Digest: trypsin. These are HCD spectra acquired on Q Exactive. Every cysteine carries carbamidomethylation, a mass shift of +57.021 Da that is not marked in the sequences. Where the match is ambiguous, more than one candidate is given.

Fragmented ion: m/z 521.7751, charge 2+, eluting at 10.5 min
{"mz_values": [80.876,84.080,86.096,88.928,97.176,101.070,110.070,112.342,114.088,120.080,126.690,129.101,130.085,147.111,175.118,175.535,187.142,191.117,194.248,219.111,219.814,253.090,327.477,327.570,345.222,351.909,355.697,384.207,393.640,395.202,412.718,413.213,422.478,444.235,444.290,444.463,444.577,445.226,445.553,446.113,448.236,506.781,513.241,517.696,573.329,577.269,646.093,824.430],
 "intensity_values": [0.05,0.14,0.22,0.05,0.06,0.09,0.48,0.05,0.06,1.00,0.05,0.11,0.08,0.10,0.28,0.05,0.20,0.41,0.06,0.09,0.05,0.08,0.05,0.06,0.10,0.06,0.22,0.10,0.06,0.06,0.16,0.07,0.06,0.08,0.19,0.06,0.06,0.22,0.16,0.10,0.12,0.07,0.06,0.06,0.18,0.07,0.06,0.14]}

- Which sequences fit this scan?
    FAGGHEVGIR, probability 99%

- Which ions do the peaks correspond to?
  175.118 (y1), 345.222 (y3), 444.290 (y4), 573.329 (y5), 355.697 (y6^2), 384.207 (y7^2), 824.430 (y8), 412.718 (y8^2), 448.236 (y9^2), 219.111 (b2), 191.117 (a2), 86.096 (Imm-L/I), 110.070 (Imm-H), 120.080 (Imm-F)

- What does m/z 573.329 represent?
  Ion: y5. m/z: 573.329. Corresponds to the last 5 residues (EVGIR), charge 1+.